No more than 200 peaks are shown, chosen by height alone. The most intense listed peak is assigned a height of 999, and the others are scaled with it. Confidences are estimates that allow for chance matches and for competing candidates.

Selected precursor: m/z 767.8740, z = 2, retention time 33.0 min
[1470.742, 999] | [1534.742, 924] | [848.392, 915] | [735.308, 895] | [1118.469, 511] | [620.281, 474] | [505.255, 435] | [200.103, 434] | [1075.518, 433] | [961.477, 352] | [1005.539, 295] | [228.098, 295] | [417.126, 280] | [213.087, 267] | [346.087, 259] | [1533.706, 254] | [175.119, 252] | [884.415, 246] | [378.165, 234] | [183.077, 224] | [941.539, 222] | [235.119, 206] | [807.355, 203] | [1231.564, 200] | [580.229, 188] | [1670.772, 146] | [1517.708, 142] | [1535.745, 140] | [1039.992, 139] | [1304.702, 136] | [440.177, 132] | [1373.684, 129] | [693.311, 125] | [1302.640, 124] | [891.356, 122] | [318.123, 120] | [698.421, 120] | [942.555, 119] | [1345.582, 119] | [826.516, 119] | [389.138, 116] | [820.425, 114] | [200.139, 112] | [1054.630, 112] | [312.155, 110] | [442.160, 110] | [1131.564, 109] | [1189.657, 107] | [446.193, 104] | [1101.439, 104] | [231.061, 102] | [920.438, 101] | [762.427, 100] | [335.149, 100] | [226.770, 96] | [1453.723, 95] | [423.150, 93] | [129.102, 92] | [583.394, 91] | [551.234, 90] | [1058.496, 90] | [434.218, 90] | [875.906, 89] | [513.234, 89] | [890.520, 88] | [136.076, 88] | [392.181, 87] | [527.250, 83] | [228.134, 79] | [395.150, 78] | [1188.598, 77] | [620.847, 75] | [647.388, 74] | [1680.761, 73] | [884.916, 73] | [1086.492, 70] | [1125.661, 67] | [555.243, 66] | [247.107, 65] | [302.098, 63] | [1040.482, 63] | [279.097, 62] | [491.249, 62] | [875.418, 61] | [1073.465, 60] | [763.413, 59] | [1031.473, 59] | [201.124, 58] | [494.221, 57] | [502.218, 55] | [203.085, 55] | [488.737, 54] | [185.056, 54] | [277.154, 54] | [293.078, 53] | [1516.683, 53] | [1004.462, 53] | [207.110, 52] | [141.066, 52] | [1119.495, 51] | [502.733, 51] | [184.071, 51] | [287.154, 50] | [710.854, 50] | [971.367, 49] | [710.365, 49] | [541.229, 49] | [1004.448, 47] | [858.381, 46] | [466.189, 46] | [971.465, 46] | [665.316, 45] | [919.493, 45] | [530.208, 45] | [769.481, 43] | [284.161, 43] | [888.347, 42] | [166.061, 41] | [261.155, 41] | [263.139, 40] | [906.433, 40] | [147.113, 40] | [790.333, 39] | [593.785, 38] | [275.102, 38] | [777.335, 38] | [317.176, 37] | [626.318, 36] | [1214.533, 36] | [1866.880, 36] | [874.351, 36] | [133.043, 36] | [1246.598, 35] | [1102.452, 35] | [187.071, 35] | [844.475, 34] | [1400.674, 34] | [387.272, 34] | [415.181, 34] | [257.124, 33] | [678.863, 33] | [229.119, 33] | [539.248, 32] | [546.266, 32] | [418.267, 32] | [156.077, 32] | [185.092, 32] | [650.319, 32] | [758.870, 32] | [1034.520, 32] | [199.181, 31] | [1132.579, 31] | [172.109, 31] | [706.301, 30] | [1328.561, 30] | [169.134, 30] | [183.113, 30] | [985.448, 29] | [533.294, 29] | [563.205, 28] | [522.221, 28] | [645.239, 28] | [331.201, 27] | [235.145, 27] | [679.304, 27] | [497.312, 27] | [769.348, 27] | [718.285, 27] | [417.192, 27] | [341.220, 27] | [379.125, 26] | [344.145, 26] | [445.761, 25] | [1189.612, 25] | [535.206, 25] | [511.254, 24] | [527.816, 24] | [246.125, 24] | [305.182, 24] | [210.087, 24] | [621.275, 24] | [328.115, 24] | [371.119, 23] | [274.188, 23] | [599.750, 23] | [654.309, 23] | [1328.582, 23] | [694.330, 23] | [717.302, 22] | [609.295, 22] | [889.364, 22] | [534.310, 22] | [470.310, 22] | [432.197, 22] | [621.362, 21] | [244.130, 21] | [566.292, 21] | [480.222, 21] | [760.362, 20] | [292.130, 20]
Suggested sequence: N[+0.9840]DDALDKDLM[+15.9949]LVR
Probability correct: 85%
Share of listed intensity explained: 21%
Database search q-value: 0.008
Precursor neutral mass: 1533.733 Da
Order not shown by the fragments: none
Fragment assignments:
y1	175.119
b2	231.061
y2	274.188
b3	346.087
b7-H2O++	378.165
y3	387.272
b4	417.126
y7++	445.761
y4-CH4SO	470.310
a5	502.218
b5	530.208
y4	534.310
y5-CH4SO	583.394
b6	645.239
y5	647.388
y6-CH4SO	698.421
y12++	710.365
precursor-H2O++	758.870
y6	762.427
y7-CH4SO	826.516
b8	888.347
y7	890.520
y8-CH4SO	941.539
y8	1005.539
y9-CH4SO	1054.630
y10-CH4SO	1125.661
y10	1189.657
y11	1304.702
precursor	1534.742
precursor iso1	1535.745

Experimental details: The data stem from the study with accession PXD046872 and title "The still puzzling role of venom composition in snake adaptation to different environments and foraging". Peptides were generated by digestion with trypsin. Note that the instrument was Orbitrap Exploris 480.